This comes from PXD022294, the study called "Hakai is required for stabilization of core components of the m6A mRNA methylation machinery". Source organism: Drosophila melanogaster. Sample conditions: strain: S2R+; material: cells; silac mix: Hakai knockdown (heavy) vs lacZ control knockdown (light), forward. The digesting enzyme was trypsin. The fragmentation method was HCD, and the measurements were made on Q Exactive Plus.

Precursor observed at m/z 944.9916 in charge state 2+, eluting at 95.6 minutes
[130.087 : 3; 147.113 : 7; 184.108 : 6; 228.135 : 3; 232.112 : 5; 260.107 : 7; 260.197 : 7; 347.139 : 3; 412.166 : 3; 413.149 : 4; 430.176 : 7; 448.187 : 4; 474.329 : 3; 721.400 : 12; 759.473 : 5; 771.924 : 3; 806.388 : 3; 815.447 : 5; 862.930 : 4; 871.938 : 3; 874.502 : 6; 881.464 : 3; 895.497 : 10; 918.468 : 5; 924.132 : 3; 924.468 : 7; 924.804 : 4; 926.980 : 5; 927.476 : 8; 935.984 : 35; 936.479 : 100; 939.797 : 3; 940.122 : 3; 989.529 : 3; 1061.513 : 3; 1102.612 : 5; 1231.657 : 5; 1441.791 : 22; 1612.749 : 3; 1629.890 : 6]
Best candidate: QMSTPIELDDRETLIK
Est. probability: 0.99
Next best: n/a
Calculated monoisotopic mass: 1887.9612 Da | Mass error: +4.0 ppm | Explained intensity: 78% | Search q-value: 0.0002 | Protein: T-complex protein 1 subunit delta (CCT4, Q9VK69) | Residues the ladder does not order: Q1-M2, P5-I6, R11-E12, T13-L14
Annotated peaks:
936.479 precursor-NH3++
935.984 precursor-H2O++
1441.791 y12
721.400 y12++
430.176 b4-H2O
260.197 y2
147.113 y1
260.107 b2
874.502 y7
759.473 y6
815.447 y14++
1102.612 y9
232.112 a2
1231.657 y10
448.187 b4
862.930 b15-H2O++
347.139 b3
771.924 y13++
989.529 y8
474.329 y4
130.087 y1-NH3
871.938 b15++
1612.749 b14-NH3
806.388 b14-H2O++